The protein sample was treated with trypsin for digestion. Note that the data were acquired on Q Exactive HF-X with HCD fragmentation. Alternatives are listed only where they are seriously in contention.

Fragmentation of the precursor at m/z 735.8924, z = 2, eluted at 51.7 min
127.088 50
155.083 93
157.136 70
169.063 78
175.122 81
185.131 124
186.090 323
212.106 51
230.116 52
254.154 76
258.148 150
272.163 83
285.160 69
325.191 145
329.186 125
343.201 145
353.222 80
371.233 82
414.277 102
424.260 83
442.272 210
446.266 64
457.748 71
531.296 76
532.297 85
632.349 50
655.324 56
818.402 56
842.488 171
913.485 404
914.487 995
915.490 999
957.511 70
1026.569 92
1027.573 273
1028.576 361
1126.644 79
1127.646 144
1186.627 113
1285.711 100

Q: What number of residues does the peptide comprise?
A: 13 residues in total.

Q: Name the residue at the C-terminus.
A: K (lysine).

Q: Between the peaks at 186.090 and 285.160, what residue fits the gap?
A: They sit 99.070 apart, and that matches valine (V) (residue mass 99.068).

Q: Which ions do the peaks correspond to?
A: 446.266: y_4, 632.349: y_5 +W, 842.488: y_7 +PL, 957.511: y_8 +D, 1186.627: y_10 +TQ, 186.090: b_2 +GQ, 285.160: b_3 +V, 371.233: y_3-H2O, 169.063: b_2-NH3

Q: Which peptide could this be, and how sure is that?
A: GQVTQDPLWGELK
ID confidence: 99%
Probably mixed in: LASAVLPAVDNLER, charge 2, m/z 734.42; its peaks: 175.122: y_1, 185.131: b_2, 272.163: b_3, 343.201: b_4, 442.272: b_5, 531.296: y_4, 913.485: y_8, 1026.569: y_9